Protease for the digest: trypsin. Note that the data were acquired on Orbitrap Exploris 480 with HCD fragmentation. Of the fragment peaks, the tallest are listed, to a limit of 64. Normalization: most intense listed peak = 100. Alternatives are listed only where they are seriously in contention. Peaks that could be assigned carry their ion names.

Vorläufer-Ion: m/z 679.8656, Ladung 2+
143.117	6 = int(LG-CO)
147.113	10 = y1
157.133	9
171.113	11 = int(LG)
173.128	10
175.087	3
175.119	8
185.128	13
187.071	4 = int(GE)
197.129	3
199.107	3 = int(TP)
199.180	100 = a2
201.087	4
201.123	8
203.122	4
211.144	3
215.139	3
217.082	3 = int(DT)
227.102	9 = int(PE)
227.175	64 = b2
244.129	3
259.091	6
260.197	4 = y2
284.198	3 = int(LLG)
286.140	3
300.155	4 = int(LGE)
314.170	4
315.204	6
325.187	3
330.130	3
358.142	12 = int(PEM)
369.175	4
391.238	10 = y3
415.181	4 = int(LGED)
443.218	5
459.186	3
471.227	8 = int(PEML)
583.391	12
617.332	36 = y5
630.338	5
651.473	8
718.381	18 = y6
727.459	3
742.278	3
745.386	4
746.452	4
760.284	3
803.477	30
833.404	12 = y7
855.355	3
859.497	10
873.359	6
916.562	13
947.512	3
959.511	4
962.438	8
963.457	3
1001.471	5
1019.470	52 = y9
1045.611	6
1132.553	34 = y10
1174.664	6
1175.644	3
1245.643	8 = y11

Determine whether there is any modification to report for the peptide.
No.

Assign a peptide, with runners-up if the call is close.
LLLGEDTPEMLK
Estimated probability: 99%